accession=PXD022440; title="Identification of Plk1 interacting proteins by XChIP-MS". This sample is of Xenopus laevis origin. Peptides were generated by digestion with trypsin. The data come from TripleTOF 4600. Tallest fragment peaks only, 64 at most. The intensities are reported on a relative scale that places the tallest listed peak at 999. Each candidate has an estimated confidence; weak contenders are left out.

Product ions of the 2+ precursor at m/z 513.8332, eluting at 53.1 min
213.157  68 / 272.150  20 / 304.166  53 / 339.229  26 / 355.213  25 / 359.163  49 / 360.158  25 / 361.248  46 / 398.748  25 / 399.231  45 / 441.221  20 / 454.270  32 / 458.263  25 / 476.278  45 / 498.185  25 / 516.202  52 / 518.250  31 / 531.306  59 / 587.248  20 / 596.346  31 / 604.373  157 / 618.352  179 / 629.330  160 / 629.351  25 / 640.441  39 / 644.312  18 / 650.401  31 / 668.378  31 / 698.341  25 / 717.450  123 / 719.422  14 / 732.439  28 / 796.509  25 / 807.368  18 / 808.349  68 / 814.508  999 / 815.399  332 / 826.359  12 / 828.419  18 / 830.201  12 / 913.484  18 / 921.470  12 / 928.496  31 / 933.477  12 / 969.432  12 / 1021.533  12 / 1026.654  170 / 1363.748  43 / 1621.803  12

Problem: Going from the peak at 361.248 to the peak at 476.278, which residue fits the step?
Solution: Measured gap 115.030 versus residue mass 115.027: a match to aspartate (D).

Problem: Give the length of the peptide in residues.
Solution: Residues: 9.

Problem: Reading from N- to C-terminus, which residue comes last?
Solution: Lysine [K].

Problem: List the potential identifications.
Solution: LVPLKDTIK
Posterior probability: 0.99

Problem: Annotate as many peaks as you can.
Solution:
| m/z | ion |
|---|---|
| 213.157 | b2 |
| 361.248 | y3 |
| 398.748 | y7-H2O++ |
| 454.270 | int(PLKD) |
| 458.263 | y4-H2O |
| 476.278 | y4 |
| 604.373 | y5 |
| 717.450 | y6 |
| 796.509 | y7-H2O |
| 814.508 | y7 |

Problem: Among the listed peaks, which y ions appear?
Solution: y3, y4, y5, y6 and y7.

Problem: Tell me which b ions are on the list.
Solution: b2.

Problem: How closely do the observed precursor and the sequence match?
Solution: Calculation gives m/z 513.8315, hence an error of +3.3 ppm.